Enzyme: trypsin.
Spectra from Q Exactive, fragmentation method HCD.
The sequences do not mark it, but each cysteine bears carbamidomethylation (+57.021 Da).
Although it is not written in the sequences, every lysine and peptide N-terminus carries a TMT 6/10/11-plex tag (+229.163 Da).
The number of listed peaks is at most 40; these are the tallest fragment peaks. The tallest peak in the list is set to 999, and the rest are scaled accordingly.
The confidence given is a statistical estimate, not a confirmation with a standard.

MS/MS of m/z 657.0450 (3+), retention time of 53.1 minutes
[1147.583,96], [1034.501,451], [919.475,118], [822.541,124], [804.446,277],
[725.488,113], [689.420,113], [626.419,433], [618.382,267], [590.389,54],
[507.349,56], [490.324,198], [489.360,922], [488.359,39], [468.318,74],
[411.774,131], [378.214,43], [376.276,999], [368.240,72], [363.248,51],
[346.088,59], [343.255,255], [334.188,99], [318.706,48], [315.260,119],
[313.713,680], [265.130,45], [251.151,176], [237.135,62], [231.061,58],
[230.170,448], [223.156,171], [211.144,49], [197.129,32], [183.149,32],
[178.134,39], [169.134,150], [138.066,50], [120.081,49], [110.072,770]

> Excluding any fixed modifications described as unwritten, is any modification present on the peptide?
Yes, the peptide bears deamidation on N6.

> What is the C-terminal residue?
Lysine, i.e. K.

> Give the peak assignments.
{"376.276": "y1", "489.360": "y2", "626.419": "y3", "313.713": "y3(2+)", "725.488": "y4", "363.248": "y4(2+)", "822.541": "y5", "411.774": "y5(2+)", "468.318": "y6(2+)", "343.255": "b1", "490.324": "b2", "618.382": "b3", "689.420": "b4", "804.446": "b5", "919.475": "b6", "1034.501": "b7", "1147.583": "b8", "315.260": "a1", "590.389": "a3", "169.134": "PV-CO internal", "183.149": "LP-CO internal", "197.129": "PV internal", "211.144": "LP internal", "223.156": "HL-CO internal", "231.061": "DN[+0.9840] internal", "237.135": "VH internal", "251.151": "HL internal", "334.188": "PVH internal", "346.088": "DN[+0.9840]D internal", "110.072": "imm H", "120.081": "imm F", "230.170": "cleaved tag"}

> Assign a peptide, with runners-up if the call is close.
{"LFQADN[+0.9840]DLPVHLK": "99%"}

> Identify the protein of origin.
Cytochrome c oxidase subunit 7A1, mitochondrial (Cox7a1, P56392), residues 32 to 44.

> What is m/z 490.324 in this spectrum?
At m/z 490.324: b2, corresponding to the first 2 residues (LF), charge 1+.